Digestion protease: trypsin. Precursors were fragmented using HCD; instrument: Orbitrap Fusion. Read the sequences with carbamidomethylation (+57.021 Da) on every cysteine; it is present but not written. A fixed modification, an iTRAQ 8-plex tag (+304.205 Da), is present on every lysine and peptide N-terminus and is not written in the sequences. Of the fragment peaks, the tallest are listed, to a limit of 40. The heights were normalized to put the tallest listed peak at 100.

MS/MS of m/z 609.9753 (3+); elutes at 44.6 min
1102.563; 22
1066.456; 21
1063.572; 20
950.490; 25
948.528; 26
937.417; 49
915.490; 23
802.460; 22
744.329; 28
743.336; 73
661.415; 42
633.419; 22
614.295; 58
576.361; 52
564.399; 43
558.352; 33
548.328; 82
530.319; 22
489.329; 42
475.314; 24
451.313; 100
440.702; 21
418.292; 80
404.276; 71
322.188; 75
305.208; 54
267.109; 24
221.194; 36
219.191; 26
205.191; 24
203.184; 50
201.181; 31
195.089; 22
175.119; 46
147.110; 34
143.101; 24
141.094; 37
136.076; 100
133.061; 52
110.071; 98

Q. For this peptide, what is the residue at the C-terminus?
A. R (arginine).

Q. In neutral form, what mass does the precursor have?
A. 1826.904 Da, from (m/z − 1.00728) × 3.

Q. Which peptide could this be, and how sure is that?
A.
1. VSGLTEGHEYEFR [almost certain, 99%]

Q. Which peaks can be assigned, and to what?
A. imm Y = 136.076; imm H = 110.071; b3 = 548.328; y2 = 322.188; y5 = 743.336; b1 = 404.276; y4 = 614.295; y7 = 937.417; y1 = 175.119; b4 = 661.415; b7 = 948.528; HE internal = 267.109; b3-H2O = 530.319; a4 = 633.419; GH internal = 195.089; y6++ = 440.702; y8 = 1066.456

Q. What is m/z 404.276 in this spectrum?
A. m/z 404.276, ion b1, the first residue (V), charge 1+.